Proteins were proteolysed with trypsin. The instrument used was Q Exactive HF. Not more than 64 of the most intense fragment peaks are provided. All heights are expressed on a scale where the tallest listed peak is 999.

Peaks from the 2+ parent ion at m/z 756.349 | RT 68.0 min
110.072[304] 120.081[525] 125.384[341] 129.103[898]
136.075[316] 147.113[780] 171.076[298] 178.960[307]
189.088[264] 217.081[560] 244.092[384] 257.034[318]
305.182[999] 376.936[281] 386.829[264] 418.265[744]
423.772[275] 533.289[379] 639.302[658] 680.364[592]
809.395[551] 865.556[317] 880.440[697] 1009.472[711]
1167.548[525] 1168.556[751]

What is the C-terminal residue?
K (lysine).

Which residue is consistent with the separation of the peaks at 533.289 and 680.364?
Observed difference: 147.075. Matching residue: phenylalanine (F). Residue mass: 147.068.

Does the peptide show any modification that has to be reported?
No modification to report.

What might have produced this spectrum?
{"TDQGTEAEFDISAK": "firm, 99%"}

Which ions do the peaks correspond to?
ion	m/z
y1	147.113
y3	305.182
y4	418.265
y5	533.289
y6	680.364
y7	809.395
y8	880.440
y9	1009.472
y11	1167.548
b2	217.081
y1-H2O	129.103
y12-H2O²⁺	639.302
a2	189.088
internal DQ	244.092
imm. F	120.081
y11 isotope	1168.556

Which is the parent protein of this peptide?
PepSY domain-containing protein (BATR1942_04360, A0ABM5LVD8), residues 147 to 160.

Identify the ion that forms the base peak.
That peak, m/z 305.182, is y3: the last 3 residues (SAK), charge 1+.

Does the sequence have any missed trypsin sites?
Zero.

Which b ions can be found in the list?
b2.